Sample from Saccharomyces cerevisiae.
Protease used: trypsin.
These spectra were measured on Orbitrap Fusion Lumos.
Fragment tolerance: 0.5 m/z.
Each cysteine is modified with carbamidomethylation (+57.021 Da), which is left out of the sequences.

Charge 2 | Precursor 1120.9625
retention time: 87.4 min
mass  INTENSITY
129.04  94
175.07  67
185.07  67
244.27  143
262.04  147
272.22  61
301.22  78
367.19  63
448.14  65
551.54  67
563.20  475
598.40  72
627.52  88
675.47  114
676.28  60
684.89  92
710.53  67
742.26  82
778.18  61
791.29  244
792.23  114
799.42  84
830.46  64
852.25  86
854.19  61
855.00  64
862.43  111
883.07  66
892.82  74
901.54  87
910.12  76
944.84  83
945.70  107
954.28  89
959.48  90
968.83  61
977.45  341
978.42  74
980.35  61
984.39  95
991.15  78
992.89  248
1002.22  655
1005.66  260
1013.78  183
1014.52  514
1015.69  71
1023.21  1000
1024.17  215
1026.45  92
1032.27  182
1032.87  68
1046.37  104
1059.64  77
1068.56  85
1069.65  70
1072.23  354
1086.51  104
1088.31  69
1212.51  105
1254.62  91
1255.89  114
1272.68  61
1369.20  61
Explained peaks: {"y(1) +R": 175.07, "b(3) +SGR": 301.22, "b(4) +F": 448.14, "b(5) +D": 563.20, "b(7) +ID": 791.29, "b(8) +A": 862.43, "b(9) +D": 977.45, "b(16) 2+": 892.82, "y(2)-H3PO4": 244.27, "y(7)-H3PO4": 799.42, "y(18)-H2O 2+": 1068.56, "b(9)-H2O": 959.48, "b(10)-H3PO4": 1046.37, "b(17)-H3PO4 2+": 901.54, "precursor-H3PO4 2+": 1072.23, "b(7) isotope": 792.23, "b(9) isotope": 978.42}
Sequence: SGRFDIDADS(ph)EANLRGDS(ph)R
Assignment confidence: 99%
Formula: C83H135N29O40P2; Calculated monoisotopic mass: 2239.8896 Da; Precursor error: +9.3 ppm; Matched intensity: 29%; Cleavages seen: 8 of 18; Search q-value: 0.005; Protein match: Uncharacterized membrane protein TOS7 (TOS7, Q08157); Protein positions: 215-233; Species: Saccharomyces cerevisiae; Measured neutral mass: 2239.910 Da